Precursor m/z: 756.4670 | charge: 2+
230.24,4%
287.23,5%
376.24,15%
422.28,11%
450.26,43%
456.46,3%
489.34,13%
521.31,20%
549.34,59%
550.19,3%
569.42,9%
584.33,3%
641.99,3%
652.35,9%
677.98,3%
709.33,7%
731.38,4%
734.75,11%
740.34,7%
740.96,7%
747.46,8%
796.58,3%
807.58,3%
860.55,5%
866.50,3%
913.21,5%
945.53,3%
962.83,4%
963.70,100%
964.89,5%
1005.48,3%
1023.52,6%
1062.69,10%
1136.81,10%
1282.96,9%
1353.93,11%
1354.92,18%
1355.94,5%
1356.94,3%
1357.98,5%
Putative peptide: [TMT6plex]-GYVPITYLK[TMT6plex] - 0.99
Molecular formula: C68[13C]8H120N12[15N]2O17 | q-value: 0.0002 | Protein match: SH3 domain protein (PAPYR_4207, A0ABQ8UST8) | Protein positions: 54-62 | Neutral mass: 1510.919 Da
Annotation:
mz,ion
963.70,y6
549.34,b3
450.26,b2
521.31,a3
376.24,y1
489.34,y2
422.28,a2
1136.81,b8
1062.69,y7
652.35,y3
747.46,p-H2O²⁺
1023.52,b7
860.55,b6
964.89,y6 iso1
287.23,b1
731.38,a5
866.50,y5
550.19,b3 iso1
945.53,y6-H2O
1005.48,b7-H2O

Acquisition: The material is from Paratrimastix pyriformis. Sample conditions: material: cells; tmt channels: differential centrifugation subcellular fractions (LOPIT). The proteins had been digested by trypsin. Note that the data were acquired on Orbitrap Fusion with CID fragmentation. MS2 resolution: low (0.5 m/z tolerance).